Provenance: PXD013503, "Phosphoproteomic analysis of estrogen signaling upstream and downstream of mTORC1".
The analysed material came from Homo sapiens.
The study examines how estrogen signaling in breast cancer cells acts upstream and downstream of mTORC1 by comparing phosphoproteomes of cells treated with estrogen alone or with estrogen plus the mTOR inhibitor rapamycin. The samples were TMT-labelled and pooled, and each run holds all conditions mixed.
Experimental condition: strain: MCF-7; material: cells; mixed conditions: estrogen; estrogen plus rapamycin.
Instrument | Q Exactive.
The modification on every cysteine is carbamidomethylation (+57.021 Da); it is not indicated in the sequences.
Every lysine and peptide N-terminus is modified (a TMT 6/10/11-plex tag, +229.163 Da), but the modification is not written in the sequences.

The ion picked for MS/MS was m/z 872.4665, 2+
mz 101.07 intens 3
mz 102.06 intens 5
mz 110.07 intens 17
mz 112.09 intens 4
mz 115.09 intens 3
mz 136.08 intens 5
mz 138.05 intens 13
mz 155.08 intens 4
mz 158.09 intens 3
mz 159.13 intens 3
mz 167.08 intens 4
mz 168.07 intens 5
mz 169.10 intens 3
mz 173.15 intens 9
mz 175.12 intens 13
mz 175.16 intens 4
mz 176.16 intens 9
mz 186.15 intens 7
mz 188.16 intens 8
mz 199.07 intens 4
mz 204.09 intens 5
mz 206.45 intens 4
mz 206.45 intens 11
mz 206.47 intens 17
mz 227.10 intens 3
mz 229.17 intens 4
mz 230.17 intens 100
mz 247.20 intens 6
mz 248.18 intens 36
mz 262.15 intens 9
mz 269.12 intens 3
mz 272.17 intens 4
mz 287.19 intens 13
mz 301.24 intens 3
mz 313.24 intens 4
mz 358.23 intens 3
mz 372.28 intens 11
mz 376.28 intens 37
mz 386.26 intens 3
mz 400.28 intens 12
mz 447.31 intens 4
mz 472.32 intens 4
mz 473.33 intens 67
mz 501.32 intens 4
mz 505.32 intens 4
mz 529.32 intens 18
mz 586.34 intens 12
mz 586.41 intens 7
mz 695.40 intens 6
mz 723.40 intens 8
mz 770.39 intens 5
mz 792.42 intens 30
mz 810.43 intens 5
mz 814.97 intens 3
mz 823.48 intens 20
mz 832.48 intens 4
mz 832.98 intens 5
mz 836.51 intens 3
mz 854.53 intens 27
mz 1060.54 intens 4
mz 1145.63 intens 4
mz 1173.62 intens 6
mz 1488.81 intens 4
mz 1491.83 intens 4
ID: GIEGHS[Phospho]PGNLPK
Reliability: almost certain, 99%
Mods: phosphorylation on S6
Precursor mass error: +3.6 ppm
Explained intensity: 61%
From protein: Zinc finger C2HC domain-containing protein 1A (ZC2HC1A, Q96GY0)
Protein positions: 287-298
Organism: Homo sapiens
Residues the ladder does not order: P7-N9
Fragment assignments: 102.06 = imm E; 110.07 = imm H; 155.08 = internal PG; 230.17 = cleaved tag; 269.12 = internal PGN; 287.19 = b1; 372.28 = a2; 376.28 = y1; 400.28 = b2; 473.33 = y2; 501.32 = a3; 529.32 = b3; 586.34 = b4; 586.41 = y3; 695.40 = a5; 723.40 = b5; 792.42 = b6-H3PO4; 823.48 = precursor-H3PO4^2+; 854.53 = y6; 1060.54 = b9-H3PO4; 1173.62 = b10-H3PO4